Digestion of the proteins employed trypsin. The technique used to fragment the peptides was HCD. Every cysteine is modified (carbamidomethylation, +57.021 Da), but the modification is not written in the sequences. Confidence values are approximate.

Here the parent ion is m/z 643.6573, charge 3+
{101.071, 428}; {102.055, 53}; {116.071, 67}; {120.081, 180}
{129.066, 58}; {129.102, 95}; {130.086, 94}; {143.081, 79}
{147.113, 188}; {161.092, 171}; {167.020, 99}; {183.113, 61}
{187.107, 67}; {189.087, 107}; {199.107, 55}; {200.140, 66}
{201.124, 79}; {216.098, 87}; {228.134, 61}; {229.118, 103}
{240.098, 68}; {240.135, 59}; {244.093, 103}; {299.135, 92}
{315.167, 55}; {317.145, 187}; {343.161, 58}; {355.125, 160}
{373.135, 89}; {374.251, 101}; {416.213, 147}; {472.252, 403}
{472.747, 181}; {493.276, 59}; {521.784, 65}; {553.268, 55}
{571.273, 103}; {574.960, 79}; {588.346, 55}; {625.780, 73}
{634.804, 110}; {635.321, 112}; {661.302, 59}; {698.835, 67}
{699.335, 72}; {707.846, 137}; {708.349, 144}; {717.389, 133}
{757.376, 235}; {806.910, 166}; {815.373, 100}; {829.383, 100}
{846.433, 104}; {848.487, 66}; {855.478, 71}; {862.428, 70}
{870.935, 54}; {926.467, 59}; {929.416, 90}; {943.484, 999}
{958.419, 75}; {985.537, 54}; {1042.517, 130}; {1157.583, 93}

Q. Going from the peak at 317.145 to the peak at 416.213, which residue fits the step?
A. The residue mass of valine (V) is 99.068, which matches the gap of 99.068.

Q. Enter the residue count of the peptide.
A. Length: 17 residues.

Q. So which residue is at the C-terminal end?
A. K, that is, lysine.

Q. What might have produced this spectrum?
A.
1. TSQVVEQDVPEEVDRAK (prob. 99%)

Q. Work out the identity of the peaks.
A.
Imm-Q 101.071
Imm-E 102.055
y1-H2O 129.102
y1-NH3 130.086
y1 147.113
a2 161.092
b2 189.087
y2-H2O 200.140
y2-NH3 201.124
int SQ 216.098
int QV 228.134
int VE 229.118
int QD 244.093
b3-H2O 299.135
int SQV 315.167
b3 317.145
int QDV 343.161
int EQD-H2O 355.125
int EQD 373.135
y3 374.251
b4 416.213
y8(2+) 472.252
y9(2+) 521.784
y5 588.346
y11-NH3(2+) 634.804
y12-H2O(2+) 698.835
y12-NH3(2+) 699.335
y12(2+) 707.846
y12(2+) M+1 708.349
y6 717.389
y13(2+) 757.376
y14(2+) 806.910
y7 846.433
y15-NH3(2+) 862.428
y15(2+) 870.935
y8-NH3 926.467
y8 943.484
y10 1157.583

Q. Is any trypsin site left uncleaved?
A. 1: after R15.

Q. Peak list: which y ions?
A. y1, y3, y5, y6, y7, y8, y9, y10, y12, y13, y14 and y15.